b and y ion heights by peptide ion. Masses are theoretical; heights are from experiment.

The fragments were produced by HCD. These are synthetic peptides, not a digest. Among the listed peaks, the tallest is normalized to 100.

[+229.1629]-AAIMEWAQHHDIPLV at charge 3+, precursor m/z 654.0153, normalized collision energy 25
[118.086,2] y1; [231.170,3] y2; [328.223,44] y3; [441.307,1] y4; [485.328,2] b3
[616.369,1] b4; [634.326,2] b9(2+); [702.856,4] b10(2+); [745.412,5] b5; [760.369,33] b11(2+)
[816.911,100] b12(2+); [921.980,6] b14(2+); [931.491,1] b6; [1130.587,1] b8

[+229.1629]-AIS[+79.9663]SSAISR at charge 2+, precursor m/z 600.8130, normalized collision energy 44
[175.119,100] y1; [262.151,11] y2; [301.207,41] b1; [375.235,6] y3; [414.291,11] b2
[446.272,5] y4; [533.304,7] y5; [620.336,7] y6

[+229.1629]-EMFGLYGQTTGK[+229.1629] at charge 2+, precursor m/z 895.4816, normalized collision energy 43
[359.213,100] b1; [376.276,26] y1; [433.297,29] y2; [490.253,46] b2; [534.345,18] y3
[635.393,15] y4; [637.322,25] b3; [694.343,56] b4; [763.451,4] y5; [807.427,20] b5
[820.473,12] y6; [970.491,6] b6; [983.536,6] y7; [1027.512,2] b7; [1096.620,2] y8
[1153.641,2] y9; [1155.571,2] b8; [1300.710,1] y10

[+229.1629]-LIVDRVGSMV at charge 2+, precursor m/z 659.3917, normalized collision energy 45
[118.086,6] y1; [249.127,14] y2; [336.159,2] y3; [343.254,100] b1; [393.180,4] y4
[413.771,18] b5(2+); [456.338,83] b2; [491.816,5] b7(2+); [492.249,2] y5; [535.332,6] b8(2+)
[555.407,48] b3; [600.852,2] b9(2+); [648.350,65] y6; [670.434,51] b4; [763.377,13] y7
[862.445,11] y8; [975.529,16] y9